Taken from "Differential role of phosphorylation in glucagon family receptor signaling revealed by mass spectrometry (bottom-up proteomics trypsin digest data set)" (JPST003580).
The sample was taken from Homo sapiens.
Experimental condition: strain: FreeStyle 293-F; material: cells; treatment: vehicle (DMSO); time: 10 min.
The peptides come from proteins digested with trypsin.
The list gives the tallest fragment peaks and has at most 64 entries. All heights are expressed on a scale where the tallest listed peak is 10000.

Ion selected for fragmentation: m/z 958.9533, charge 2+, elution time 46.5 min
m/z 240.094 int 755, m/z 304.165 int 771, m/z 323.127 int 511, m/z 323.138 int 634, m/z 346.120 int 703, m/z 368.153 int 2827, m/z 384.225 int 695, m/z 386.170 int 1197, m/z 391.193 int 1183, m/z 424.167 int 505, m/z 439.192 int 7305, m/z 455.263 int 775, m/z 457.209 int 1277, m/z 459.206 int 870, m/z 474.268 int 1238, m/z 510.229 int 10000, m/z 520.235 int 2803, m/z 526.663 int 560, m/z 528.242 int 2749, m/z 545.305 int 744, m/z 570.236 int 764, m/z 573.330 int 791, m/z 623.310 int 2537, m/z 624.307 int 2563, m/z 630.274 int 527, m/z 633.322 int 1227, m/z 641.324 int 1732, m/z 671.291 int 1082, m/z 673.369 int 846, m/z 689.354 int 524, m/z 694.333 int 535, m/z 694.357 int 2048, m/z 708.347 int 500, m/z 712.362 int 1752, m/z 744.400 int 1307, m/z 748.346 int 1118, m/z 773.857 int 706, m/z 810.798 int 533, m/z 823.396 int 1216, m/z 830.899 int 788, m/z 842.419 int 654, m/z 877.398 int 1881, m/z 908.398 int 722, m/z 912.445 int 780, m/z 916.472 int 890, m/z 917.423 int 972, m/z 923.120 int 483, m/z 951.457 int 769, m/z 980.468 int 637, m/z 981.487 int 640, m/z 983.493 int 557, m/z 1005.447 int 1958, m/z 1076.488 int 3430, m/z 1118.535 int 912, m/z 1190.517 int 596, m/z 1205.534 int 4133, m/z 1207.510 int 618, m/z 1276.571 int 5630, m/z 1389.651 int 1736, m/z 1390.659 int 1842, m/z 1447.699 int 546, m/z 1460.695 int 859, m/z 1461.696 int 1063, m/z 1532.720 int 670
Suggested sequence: (+57.02)-EAQAALAEAQEDLESER (confidence 50%); or E(+57.02)AQAALAEAQEDLESER (confidence 15%); or none of these (confidence 35%)
Neutral mass: 1915.892 Da
What each peak is (first sequence): b_2-H2O at 240.094, y_2 at 304.165, b_3-H2O at 368.153, internal-QAAL at 384.225, b_3 at 386.170, y_3 at 391.193, b_4-H2O at 439.192, b_4 at 457.209, internal-LESE at 459.206, b_5-H2O at 510.229, y_4 at 520.235, b_5 at 528.242, b_6-H2O at 623.310, b_6-NH3 at 624.307, y_11-NH3^2+ at 630.274, y_5 at 633.322, b_6 at 641.324, b_7-H2O at 694.357, b_7 at 712.362, y_6 at 748.346, b_8-H2O at 823.396, y_7 at 877.398, b_9 at 912.445, y_8 at 1005.447, y_9 at 1076.488, y_10 at 1205.534, y_11 at 1276.571, y_12 at 1389.651, y_12 iso1 at 1390.659, y_13 at 1460.695, y_13 iso1 at 1461.696